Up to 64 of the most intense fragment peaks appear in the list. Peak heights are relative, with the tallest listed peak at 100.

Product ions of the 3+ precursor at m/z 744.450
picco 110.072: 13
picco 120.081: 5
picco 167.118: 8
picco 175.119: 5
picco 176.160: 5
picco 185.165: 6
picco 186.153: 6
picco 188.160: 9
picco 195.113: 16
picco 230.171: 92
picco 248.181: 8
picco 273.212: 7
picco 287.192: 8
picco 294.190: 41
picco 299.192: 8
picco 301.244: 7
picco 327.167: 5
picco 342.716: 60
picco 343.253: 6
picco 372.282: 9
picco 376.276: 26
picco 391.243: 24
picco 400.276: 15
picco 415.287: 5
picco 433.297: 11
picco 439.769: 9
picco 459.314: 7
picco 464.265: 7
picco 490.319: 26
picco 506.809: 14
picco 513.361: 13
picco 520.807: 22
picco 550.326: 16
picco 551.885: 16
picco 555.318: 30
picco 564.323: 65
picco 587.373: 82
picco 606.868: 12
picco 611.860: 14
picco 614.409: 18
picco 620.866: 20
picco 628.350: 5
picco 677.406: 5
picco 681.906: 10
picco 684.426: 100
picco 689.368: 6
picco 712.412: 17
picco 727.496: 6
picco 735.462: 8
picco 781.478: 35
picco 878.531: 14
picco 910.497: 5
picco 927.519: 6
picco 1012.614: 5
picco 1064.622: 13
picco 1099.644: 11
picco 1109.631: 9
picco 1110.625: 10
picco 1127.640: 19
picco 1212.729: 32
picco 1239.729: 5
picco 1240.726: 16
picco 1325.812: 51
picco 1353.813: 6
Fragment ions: y1+ = 376.276 | y2+ = 433.297 | y3+ = 490.319 | y4+ = 587.373 | y4++ = 294.190 | y5+ = 684.426 | y5++ = 342.716 | y6+ = 781.478 | y6++ = 391.243 | y7+ = 878.531 | y7++ = 439.769 | b8+ = 927.519 | b8++ = 464.265 | b9++ = 520.807 | b10+ = 1127.640 | b10++ = 564.323 | b11+ = 1240.726 | b11++ = 620.866 | b12+ = 1353.813 | b12++ = 677.406 | y2-H2O+ = 415.287 | b8-NH3+ = 910.497 | b10-H2O+ = 1109.631 | b10-H2O++ = 555.318 | b11-H2O++ = 611.860 | a1+ = 273.212 | a10+ = 1099.644 | a11+ = 1212.729 | a12+ = 1325.812 | int PP-CO = 167.118 | int PP = 195.113 | cleaved tag = 230.171 | b10-H2O+ 13C = 1110.625
Proposed sequence: [TMT6plex]-ARPTSAGGLSLLPPPPGGK[TMT6plex]
Estimated confidence: 99%
Calculated monoisotopic mass: 2230.3203 Da
Matched intensity: 76%
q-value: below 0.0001
From protein: Adaptin ear-binding coat-associated protein 2 (Necap2, Q9D1J1)
Location: 177-195
Organism: Mus musculus

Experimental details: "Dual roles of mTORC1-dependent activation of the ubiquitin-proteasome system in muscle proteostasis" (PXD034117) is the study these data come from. organism=Mus musculus. Sample conditions: material: skeletal muscle. Proteins were proteolysed with trypsin. The instrument used was Q Exactive HF.